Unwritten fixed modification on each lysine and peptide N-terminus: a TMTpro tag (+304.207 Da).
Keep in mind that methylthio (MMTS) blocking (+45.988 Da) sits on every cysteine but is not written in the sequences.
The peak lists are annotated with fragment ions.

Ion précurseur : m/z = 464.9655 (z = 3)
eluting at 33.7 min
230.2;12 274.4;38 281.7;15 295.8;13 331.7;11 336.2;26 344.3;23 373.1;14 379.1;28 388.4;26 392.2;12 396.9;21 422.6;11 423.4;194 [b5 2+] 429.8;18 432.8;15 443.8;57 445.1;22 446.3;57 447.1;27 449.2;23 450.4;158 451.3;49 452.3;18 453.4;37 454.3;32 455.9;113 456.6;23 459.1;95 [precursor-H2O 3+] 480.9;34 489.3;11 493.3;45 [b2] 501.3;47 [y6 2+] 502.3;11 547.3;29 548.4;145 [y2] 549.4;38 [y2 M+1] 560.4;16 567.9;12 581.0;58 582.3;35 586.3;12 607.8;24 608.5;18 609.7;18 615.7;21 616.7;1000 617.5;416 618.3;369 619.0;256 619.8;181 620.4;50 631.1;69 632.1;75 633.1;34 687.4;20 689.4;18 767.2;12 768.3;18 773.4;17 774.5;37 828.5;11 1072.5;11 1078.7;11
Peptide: STPVRPK [very likely]
PTMs: only the fixed ones; Monoisotopic mass: 1391.8746 Da; Precursor mass error: +0.1 ppm; Explained intensity: 13%; Backbone bonds with an ion: 3 of 6; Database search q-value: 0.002; Protein: Inactive tyrosine-protein kinase PEAK1 (PEAK1, Q9H792)

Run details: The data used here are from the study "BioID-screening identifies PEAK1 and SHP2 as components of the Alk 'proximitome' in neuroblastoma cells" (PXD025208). Species sampled: Homo sapiens. Recorded for this sample: strain: neuroblastoma cell line expressing inducible ALK-BirA*; material: cells; extract: streptavidin pull-down of biotinylated proteins. The digestion used trypsin. Run on Orbitrap Fusion Lumos, fragmented with CID. Fragments were measured at unit resolution, so match them within 0.5 m/z.